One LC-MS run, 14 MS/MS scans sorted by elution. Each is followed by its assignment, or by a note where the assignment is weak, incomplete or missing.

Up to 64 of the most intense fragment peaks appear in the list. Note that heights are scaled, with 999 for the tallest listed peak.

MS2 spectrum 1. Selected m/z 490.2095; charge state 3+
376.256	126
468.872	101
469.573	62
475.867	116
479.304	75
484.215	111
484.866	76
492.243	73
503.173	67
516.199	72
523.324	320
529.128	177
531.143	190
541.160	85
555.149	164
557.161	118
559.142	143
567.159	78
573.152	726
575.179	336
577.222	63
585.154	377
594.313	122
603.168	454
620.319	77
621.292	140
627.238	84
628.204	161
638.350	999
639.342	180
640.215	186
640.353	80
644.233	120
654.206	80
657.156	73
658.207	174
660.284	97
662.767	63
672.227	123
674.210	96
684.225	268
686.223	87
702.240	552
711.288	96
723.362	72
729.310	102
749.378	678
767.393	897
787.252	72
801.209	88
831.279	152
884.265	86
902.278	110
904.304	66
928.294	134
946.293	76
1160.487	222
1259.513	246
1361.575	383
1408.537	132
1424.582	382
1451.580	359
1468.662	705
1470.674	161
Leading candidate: TM(ox)QDSVEDFKTK plus an aluminium ion in place of three protons (+23.958 Da), site not determined (0.40)
Ions assigned:
376.256  y3
484.215  precursor-H2O 3+
492.243  internal-DFKT
523.324  y4
585.154  b5-H2O
603.168  b5
638.350  y5
684.225  b6-H2O
702.240  b6
749.378  y6-H2O
767.393  y6
831.279  b7
928.294  b8-H2O
946.293  b8

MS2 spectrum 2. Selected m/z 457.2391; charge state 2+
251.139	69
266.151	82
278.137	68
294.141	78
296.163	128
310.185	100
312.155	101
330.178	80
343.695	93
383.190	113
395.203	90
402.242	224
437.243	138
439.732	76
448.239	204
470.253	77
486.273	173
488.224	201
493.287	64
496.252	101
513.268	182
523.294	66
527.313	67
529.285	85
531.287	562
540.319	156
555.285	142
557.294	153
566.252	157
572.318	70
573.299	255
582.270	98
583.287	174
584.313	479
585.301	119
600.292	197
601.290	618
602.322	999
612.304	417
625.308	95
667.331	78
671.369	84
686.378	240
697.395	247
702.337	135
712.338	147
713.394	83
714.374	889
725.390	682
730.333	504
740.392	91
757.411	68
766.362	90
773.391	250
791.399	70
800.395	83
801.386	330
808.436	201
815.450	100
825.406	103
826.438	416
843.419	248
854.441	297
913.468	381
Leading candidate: SE(-h2o)IAELNR (0.45) / S(-h2o)EIAELNR (0.20)
Localization is not certain.
Ions assigned for the first candidate:
266.151  y4 2+
294.141  b3-H2O
312.155  b3
383.190  b4
402.242  y3
448.239  precursor-H2O 2+
513.268  y4-H2O
531.287  y4
584.313  y5-H2O
585.301  y5-NH3
602.322  y5
625.308  b6
697.395  y6-H2O
808.436  y7-H2O
826.438  y7
913.468  precursor

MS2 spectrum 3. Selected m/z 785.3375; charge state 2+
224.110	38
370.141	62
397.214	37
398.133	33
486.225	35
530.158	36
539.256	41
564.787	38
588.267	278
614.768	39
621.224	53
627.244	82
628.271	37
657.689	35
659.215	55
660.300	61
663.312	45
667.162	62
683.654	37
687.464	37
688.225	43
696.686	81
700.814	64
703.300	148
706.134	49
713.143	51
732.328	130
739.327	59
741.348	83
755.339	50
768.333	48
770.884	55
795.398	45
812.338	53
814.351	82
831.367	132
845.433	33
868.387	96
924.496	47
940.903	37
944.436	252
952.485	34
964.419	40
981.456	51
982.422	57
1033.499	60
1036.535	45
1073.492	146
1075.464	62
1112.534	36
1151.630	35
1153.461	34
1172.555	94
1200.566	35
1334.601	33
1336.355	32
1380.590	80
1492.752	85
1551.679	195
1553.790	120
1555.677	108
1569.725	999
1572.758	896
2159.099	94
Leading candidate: YSM(ox)VELQDPNSN(deam)R (0.55) / YSM(ox)VELQDPN(deam)SNR (0.40)
Localization is not certain.
Organism: Homo sapiens
Ions assigned for the first candidate:
370.141  a3
398.133  b3
588.267  y5
660.300  y11 2+
703.300  y6
739.327  b6
831.367  y7
944.436  y8
964.419  b8-H2O
982.422  b8
1073.492  y9
1172.555  y10

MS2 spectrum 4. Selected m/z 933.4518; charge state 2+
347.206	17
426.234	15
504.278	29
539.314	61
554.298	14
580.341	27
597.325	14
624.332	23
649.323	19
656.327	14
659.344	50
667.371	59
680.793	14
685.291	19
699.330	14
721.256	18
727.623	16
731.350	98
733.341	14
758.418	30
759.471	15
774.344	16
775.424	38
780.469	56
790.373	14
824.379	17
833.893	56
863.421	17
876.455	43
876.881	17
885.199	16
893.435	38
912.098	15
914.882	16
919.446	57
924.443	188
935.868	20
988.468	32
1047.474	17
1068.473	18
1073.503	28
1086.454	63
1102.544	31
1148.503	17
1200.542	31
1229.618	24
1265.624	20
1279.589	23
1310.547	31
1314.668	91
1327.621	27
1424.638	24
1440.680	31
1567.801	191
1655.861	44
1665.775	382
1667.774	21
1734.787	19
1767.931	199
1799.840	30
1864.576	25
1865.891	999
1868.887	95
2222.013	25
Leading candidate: ISPQIQLS(ph)GQTEQTQK (0.90)
Modified residues: phosphorylation on S8
Organism: Homo sapiens
Residues whose order the peaks leave open: I1-S2, P3-Q4, G9-E12, Q13-K16
Ions assigned:
426.234  b4
504.278  y4
539.314  b5
580.341  internal-PQIQL
667.371  b6
780.469  b7
824.379  y14-H2O 2+
919.446  y8
924.443  precursor-H2O 2+
988.468  y9-H3PO4
1086.454  y9
1229.618  y11-H3PO4
1310.547  y11-NH3
1440.680  y12
1567.801  y14-H3PO4
1665.775  y14
1734.787  y15-H2O
1865.891  precursor

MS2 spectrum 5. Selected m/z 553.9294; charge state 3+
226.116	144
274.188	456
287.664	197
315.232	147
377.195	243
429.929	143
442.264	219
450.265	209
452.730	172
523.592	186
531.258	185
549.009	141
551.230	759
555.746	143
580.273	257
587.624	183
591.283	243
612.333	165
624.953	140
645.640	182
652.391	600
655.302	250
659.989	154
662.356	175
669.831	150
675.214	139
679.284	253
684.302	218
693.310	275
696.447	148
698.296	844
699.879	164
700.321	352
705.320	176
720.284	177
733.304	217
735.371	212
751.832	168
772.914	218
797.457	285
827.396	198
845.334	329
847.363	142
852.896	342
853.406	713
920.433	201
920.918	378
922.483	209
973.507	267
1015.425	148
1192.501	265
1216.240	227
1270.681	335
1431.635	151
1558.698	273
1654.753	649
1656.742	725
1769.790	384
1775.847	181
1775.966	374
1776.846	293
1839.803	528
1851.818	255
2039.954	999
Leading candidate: EKPLALYM(ox)FSSN(deam)DK (0.55)
Ions assigned:
450.265  b4-H2O
551.230  y5
652.391  b6
693.310  y12-NH3 2+
698.296  y6
797.457  b7-H2O
845.334  y7
1192.501  y10

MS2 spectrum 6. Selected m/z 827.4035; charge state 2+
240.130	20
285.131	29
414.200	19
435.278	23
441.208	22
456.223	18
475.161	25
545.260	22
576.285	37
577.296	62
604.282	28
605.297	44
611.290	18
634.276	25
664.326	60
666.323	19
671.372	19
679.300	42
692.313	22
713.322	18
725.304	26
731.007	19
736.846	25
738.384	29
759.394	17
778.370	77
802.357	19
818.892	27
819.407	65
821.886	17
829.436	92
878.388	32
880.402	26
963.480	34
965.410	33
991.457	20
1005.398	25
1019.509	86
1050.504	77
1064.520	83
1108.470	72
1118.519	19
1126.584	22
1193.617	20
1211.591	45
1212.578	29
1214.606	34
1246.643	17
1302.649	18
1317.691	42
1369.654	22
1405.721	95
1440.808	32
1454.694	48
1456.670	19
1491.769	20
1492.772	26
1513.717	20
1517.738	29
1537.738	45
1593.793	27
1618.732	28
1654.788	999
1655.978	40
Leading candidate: unassigned

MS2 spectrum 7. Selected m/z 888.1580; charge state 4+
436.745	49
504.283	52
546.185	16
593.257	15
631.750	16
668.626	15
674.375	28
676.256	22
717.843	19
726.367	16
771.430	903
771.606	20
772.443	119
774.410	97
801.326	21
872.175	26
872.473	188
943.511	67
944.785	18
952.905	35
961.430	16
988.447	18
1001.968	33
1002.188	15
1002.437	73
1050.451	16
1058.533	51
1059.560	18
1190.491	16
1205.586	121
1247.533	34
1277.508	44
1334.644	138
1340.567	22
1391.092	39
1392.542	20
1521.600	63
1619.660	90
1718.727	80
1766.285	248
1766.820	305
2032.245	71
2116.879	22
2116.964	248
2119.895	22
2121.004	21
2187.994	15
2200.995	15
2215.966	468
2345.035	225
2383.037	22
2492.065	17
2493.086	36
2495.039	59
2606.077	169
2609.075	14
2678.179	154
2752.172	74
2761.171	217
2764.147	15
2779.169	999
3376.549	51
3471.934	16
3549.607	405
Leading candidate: unassigned

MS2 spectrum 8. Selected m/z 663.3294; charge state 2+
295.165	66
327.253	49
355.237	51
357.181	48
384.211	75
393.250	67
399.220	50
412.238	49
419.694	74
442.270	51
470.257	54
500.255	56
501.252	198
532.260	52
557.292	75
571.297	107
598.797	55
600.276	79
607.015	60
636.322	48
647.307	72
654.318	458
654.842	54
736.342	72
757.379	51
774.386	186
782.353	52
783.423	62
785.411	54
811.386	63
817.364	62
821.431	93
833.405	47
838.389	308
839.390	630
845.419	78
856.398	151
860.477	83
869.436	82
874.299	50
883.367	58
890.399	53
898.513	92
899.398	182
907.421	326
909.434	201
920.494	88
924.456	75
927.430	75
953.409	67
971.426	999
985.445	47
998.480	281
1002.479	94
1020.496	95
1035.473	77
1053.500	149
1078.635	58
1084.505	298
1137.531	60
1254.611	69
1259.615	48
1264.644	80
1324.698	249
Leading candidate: AGLIDW(ox)NM(ox)FVK (0.75)
Ions assigned:
355.237  b4
393.250  y3
399.220  internal-GLID
470.257  b5
654.318  y5
856.398  y6
907.421  y7-CH4SO
953.409  y7-H2O
971.426  y7
1084.505  y8
1254.611  y10

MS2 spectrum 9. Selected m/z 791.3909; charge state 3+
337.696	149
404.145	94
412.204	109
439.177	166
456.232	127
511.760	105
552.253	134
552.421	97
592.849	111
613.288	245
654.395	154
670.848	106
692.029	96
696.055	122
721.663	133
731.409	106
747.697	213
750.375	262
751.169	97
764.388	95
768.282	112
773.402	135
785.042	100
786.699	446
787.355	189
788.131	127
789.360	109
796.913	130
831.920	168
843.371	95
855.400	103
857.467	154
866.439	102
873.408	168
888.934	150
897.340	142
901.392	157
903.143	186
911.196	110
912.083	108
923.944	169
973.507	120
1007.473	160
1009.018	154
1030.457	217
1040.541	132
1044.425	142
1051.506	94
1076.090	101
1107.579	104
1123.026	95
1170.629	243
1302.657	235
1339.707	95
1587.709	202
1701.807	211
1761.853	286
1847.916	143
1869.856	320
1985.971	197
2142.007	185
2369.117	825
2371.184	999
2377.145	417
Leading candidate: unknown

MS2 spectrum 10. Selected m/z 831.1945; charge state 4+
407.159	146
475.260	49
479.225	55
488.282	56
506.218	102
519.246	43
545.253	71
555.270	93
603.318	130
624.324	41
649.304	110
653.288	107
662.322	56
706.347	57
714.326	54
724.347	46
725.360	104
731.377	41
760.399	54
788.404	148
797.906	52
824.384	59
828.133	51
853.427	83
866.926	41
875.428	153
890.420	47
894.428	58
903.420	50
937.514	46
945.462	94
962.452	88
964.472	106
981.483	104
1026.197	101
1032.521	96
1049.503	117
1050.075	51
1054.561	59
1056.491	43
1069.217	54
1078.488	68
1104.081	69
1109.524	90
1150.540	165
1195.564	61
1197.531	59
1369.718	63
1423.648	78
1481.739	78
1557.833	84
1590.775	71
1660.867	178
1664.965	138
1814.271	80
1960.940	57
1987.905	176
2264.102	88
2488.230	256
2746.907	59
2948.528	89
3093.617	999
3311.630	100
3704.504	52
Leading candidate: VQFLEQQNKVLETKWNLLQQQTTTTSSK via the M+1 peak (0.60) / VQFLEQQNKVLETKWN(deam)LLQQQTTTTSSK (0.20)
Either deamidation, or the instrument picked a heavier isotope.
Ions assigned for the first candidate:
488.282  b4
555.270  y10 2+
624.324  y6
725.360  y7
853.427  y8
964.472  y9-NH3
981.483  y9
1050.075  b17 2+
1109.524  y10
1557.833  b13
1660.867  precursor 2+
3093.617  y26

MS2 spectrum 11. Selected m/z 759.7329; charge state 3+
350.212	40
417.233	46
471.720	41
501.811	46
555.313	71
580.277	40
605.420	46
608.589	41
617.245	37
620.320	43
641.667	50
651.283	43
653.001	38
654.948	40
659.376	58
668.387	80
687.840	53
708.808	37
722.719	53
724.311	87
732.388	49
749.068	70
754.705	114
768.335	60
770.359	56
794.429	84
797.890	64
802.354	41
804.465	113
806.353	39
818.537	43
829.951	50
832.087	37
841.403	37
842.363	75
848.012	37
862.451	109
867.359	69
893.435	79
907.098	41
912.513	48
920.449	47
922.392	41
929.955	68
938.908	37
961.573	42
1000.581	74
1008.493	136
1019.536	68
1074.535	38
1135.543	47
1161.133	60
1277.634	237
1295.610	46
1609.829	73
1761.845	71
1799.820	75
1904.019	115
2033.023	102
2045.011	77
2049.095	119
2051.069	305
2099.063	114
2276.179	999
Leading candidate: no reliable match

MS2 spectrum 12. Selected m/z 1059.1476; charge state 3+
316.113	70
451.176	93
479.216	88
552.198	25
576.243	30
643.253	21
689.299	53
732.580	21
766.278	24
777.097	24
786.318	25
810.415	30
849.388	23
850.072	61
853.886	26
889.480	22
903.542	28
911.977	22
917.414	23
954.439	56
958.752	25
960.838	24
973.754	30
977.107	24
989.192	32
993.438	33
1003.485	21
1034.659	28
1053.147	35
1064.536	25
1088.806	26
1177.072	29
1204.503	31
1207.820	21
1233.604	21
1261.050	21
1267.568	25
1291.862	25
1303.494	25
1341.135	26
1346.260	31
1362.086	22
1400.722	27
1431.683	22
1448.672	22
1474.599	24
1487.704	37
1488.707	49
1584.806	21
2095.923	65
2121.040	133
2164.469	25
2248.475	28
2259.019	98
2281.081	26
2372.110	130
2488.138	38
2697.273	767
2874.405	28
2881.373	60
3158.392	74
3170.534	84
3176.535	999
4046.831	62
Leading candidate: AEDYPIDLYYLMDLSYSM(diox)KDDLENVK (0.20) / AEDYPIDLYYLM(diox)DLSYSMKDDLENVK (0.15)
Localization is not certain.
Ions assigned for the first candidate:
316.113  b3
479.216  internal-DLSY
786.318  b7-H2O
917.414  b8
1053.147  precursor-H2O 3+
2095.923  y17
2259.019  y18
2372.110  y19
2697.273  y22

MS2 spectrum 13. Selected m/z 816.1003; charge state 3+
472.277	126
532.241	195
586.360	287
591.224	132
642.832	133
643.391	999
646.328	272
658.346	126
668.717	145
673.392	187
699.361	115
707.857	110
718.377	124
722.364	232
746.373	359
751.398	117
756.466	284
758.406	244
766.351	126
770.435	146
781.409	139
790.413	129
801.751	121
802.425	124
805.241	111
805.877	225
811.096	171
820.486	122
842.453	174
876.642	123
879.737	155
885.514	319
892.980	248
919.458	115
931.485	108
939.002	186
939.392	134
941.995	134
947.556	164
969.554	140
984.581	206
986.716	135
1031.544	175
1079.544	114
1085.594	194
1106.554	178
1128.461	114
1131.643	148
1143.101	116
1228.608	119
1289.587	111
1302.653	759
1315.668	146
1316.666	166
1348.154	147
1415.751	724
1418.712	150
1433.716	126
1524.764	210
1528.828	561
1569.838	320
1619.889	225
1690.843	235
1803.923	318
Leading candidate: GKFPVQ(deam)LENVDSFVELGQVALR (0.65) / GKFPVQLEN(deam)VDSFVELGQVALR (0.20)
Localization is not certain.
Organism: Homo sapiens
Ions assigned for the first candidate:
586.360  y5
643.391  y6
658.346  b6
756.466  y7
781.409  b14 2+
885.514  y8
984.581  y9
1131.643  y10
1228.608  b11
1315.668  b12
1316.666  y12-NH3
1415.751  y13-NH3
1528.828  y14-H2O
1690.843  b15
1803.923  b16

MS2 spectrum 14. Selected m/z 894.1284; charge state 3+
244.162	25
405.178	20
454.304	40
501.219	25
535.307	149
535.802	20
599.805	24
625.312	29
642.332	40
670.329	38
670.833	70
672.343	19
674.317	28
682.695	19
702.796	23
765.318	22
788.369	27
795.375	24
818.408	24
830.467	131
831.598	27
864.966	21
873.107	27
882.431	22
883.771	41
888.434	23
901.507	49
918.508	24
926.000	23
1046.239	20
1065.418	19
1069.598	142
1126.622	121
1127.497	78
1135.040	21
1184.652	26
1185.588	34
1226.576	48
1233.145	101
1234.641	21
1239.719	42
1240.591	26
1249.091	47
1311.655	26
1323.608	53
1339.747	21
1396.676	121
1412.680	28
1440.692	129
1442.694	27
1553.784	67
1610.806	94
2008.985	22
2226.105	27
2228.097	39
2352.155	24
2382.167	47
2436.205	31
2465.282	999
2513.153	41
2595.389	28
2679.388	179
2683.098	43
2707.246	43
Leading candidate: TIPYSDKLFEM(ox)VLGPAAYNVPLPK via the M+1 peak (0.40)
Ions assigned:
244.162  y2
454.304  y4
535.307  y10 2+
788.369  b7-NH3
830.467  y7
901.507  y8
918.508  b8
1069.598  y10
1126.622  y11
1233.145  y22 2+
1239.719  y12
1323.608  b11-H2O
1440.692  b12
1553.784  b13
1610.806  b14
2226.105  b20
2436.205  b22
2465.282  y22
2679.388  precursor

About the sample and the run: The material is from Homo sapiens. Conditions of this sample: material: esophageal biopsy. The protein sample was treated with trypsin for digestion. The peptides were measured on timsTOF Pro 2.